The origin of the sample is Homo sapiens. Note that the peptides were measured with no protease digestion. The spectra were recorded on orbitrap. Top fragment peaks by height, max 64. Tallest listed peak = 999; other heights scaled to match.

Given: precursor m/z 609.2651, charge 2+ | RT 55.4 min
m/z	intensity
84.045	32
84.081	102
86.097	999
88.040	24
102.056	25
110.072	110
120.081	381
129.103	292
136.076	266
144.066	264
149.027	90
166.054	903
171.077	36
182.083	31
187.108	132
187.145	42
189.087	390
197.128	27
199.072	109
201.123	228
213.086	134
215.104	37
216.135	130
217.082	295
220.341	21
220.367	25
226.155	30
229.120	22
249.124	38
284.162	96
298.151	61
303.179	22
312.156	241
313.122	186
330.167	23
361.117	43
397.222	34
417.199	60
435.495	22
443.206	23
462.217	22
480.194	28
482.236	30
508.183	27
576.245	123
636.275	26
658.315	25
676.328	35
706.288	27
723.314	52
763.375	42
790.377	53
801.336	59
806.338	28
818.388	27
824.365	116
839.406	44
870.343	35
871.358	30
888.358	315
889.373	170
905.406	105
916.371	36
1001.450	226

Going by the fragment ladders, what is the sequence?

Neutral mass 1216.516 Da (precursor m/z 609.2651, 2+).

y-ion ladder, read starting at the C-terminus, from H2O plus a proton (19.018):
y1 166.054: +147.036 = M(+15.99)
y2 313.122: +147.068 = F
y? 801.336: +488.214 = an unassigned stretch
y? 888.358: +87.022 = S
y? 1001.450: +113.092 = L/I
Subtract the last y ion from the whole peptide (MH+): 216.07 = a gap, perhaps D + T, or E + S

The b-ion series, read from the N-terminus, with a start of 1.007 (one proton):
b2 217.082: +216.075 = a gap, perhaps C + L/I, or D + T, or E + S
b3 330.167: +113.085 = L/I
b4 417.199: +87.032 = S
b6 676.328: +259.129 = a gap, perhaps C + R, or K + M
b7 790.377: +114.049 = N
b8 905.406: +115.029 = D
Interval from the last b ion to the full peptide (MH+ less H2O): 294.11 = a gap, perhaps F + M(+15.99), or M + Y

These steps get as far as <gap 216.075>LS<gap 259.129>NDFM(+15.99), leaving the gaps open. L stands for leucine or isoleucine, which have the same mass.

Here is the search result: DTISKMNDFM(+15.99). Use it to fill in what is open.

216.075: DT, 216.075 by calculation
259.129: KM, 259.135 by calculation
Its calculated mass is 1216.510 Da, and the precursor gives 1216.516.

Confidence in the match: very high
Fragment ions: 166.054 is y1 +M(+15.99), 313.122 is y2 +F, 801.336 is y6, 888.358 is y7 +S, 1001.450 is y8 +I, 217.082 is b2 +DT, 330.167 is b3 +I, 417.199 is b4 +S, 676.328 is b6 +KM, 790.377 is b7 +N, 905.406 is b8 +D, 102.056 is y1-CH4SO, 249.124 is y2-CH4SO, 824.365 is y7-CH4SO, 870.343 is y7-H2O, 199.072 is b2-H2O, 312.156 is b3-H2O, 88.040 is a1, 189.087 is a2, 201.123 is internal-IS, 216.135 is internal-SK, 361.117 is internal-MND, 84.081 is immonium K-NH3, 86.097 is immonium L/I, 120.081 is immonium F